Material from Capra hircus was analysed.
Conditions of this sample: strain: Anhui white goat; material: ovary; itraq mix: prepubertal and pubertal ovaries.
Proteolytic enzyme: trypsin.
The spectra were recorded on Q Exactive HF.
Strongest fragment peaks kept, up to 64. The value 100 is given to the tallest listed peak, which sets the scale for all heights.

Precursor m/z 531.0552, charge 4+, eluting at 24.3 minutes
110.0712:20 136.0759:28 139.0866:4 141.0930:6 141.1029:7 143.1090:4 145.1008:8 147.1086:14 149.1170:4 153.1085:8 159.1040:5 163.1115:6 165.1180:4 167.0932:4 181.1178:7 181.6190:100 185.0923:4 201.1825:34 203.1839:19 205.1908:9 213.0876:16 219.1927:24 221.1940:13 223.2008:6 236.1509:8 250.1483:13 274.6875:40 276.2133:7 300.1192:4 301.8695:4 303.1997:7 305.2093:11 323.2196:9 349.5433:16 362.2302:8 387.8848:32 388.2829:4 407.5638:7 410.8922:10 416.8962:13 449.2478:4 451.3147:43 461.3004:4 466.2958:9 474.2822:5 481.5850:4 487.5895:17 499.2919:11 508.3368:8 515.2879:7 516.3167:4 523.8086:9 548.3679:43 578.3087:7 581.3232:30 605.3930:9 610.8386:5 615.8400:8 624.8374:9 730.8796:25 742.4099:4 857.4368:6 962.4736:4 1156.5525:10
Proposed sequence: [+304.2054]-H[+57.0215]K[+304.2054]DDSPDLPK[+304.2054] (0.90)
Modified residues: an iTRAQ 8-plex tag on the N-terminus, carbamidomethylation on H1, an iTRAQ 8-plex tag on K2 and an iTRAQ 8-plex tag on K10
Chemical formula: C72[13C]21H153N24[15N]3O28
Cleavages seen: 9 of 9
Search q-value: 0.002
Neutral mass: 2120.192 Da
Order not shown by the fragments: none
Peak annotations:
imm. H 110.0712
int SP 185.0923
int PD 213.0876
b1++ 250.1483
y2++ 274.6875
int DSP 300.1192
whole tag 305.2093
b3+++ 349.5433
b4+++ 387.8848
b5+++ 416.8962
b6+++ 449.2478
y1 451.3147
b2++ 466.2958
b7+++ 487.5895
b1 499.2919
b3++ 523.8086
y2 548.3679
b4++ 581.3232
b5-H2O++ 615.8400
b5++ 624.8374
b7++ 730.8796